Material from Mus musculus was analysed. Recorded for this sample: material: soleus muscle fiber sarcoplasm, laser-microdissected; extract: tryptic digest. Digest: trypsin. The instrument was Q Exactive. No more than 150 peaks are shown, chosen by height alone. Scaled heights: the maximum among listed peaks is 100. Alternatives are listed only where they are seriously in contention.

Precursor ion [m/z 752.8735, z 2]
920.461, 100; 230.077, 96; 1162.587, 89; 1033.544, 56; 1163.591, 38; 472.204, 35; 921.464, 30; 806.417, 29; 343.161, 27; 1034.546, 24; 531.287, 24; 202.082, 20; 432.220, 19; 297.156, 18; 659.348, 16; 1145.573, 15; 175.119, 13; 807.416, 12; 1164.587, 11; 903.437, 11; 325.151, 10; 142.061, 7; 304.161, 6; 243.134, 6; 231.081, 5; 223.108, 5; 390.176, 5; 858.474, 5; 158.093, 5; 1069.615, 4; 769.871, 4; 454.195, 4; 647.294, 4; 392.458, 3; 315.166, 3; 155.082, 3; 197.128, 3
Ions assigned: {"920.461": "y7", "230.077": "b2", "1162.587": "y9", "1033.544": "y8", "1163.591": "y9 iso1", "472.204": "b4", "921.464": "y7 iso1", "806.417": "y6", "343.161": "b3", "1034.546": "y8 iso1", "531.287": "y4", "202.082": "a2", "432.220": "y3", "659.348": "y5", "175.119": "y1", "807.416": "y6 iso1", "1164.587": "y9 iso2", "903.437": "y7-NH3", "325.151": "b3-H2O", "304.161": "y2", "243.134": "int IE", "231.081": "b2 iso1", "390.176": "int NFQ", "158.093": "y1-NH3", "454.195": "b4-H2O", "315.166": "a3"}
Top hit: (+57.02)-DGIEINFQVQER [70%]